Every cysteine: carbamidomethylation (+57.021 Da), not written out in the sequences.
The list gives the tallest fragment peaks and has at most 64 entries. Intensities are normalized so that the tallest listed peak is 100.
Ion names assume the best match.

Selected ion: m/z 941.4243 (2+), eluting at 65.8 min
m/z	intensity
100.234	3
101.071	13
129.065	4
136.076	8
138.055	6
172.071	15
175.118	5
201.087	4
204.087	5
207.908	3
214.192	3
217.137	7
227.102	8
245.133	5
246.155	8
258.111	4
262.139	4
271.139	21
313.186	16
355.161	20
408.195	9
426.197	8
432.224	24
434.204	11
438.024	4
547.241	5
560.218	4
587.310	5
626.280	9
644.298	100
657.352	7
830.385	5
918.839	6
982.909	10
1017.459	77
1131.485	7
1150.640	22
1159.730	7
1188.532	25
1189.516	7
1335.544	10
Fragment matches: 136.076 immonium Y | 172.071 b2 | 175.118 y1 | 201.087 EA internal | 227.102 EP internal | 246.155 y2 | 271.139 b3 | 432.224 y4 | 434.204 b4 | 547.241 y5 | 626.280 y6-H2O | 644.298 y6 | 1017.459 y9 | 1131.485 y10 | 1188.532 y11 | 1335.544 y12
Peptide matches:
1. GNVYIM[+15.9949]GNPFEPN[+0.9840]GEAR [0.99]
Mods: oxidation on M6 and deamidation on N13 | Elemental formula: C81H120N22O28S | Calculated monoisotopic mass: 1880.8363 Da | Precursor mass error: -1.2 ppm | Matched intensity: 64% | Bonds covered: 12 of 16 | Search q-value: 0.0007 | Precursor neutral mass: 1880.834 Da | Residues the ladder does not order: G1-N2, P9-E11, G14-E15

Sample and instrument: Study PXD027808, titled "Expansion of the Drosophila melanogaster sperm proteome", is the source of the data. Taxon: Drosophila melanogaster. Protease: trypsin. Recorded on Q Exactive.